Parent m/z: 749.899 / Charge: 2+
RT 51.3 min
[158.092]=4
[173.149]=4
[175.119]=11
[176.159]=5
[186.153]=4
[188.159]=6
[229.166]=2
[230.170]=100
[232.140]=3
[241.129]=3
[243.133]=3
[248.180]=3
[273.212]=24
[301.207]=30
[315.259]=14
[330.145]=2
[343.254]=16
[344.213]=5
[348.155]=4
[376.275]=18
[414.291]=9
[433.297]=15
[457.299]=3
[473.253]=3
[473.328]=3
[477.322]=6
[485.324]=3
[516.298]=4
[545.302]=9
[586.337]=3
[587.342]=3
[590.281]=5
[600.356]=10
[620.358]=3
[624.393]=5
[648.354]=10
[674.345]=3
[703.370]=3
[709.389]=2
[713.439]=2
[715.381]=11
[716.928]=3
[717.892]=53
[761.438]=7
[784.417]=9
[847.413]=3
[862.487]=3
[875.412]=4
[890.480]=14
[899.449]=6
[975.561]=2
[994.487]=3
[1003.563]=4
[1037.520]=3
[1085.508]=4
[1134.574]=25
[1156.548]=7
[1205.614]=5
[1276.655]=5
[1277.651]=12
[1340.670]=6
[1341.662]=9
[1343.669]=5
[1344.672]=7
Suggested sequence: (tmt)-IAADDC(cam)FTK(tmt) (99%)
Molecular formula: C60[13C]8H109N13[15N]2O20S
Theoretical neutral mass: 1497.7903 Da
Share of listed intensity explained: 39%
Cleavages seen: 8 of 8
Protein match: Lanosterol synthase (Lss, Q8BLN5)
Position in protein: 324-332
Organism: Mus musculus
Measured neutral mass: 1497.783 Da
Residues the ladder does not order: none
Interpreted peaks:
[158.092]=4 none
[173.149]=4 none
[175.119]=11 none
[176.159]=5 none
[186.153]=4 none
[188.159]=6 none
[229.166]=2 none
[230.170]=100 whole tag
[232.140]=3 none
[241.129]=3 none
[243.133]=3 none
[248.180]=3 none
[273.212]=24 none
[301.207]=30 none
[315.259]=14 a1
[330.145]=2 none
[343.254]=16 b1
[344.213]=5 none
[348.155]=4 none
[376.275]=18 y1
[414.291]=9 b2
[433.297]=15 none
[457.299]=3 none
[473.253]=3 none
[473.328]=3 none
[477.322]=6 y2
[485.324]=3 b3
[516.298]=4 none
[545.302]=9 none
[586.337]=3 none
[587.342]=3 none
[590.281]=5 none
[600.356]=10 b4
[620.358]=3 none
[624.393]=5 y3
[648.354]=10 none
[674.345]=3 none
[703.370]=3 none
[709.389]=2 none
[713.439]=2 none
[715.381]=11 b5
[716.928]=3 none
[717.892]=53 none
[761.438]=7 none
[784.417]=9 y4
[847.413]=3 a6
[862.487]=3 none
[875.412]=4 b6
[890.480]=14 none
[899.449]=6 y5
[975.561]=2 none
[994.487]=3 none
[1003.563]=4 none
[1037.520]=3 none
[1085.508]=4 y7
[1134.574]=25 none
[1156.548]=7 y8
[1205.614]=5 none
[1276.655]=5 none
[1277.651]=12 none
[1340.670]=6 none
[1341.662]=9 none
[1343.669]=5 none
[1344.672]=7 none

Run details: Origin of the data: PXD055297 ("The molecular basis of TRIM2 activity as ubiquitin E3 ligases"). Organisms in this study: Homo sapiens and Mus musculus. Enzyme: trypsin. The technique used to fragment the peptides was HCD.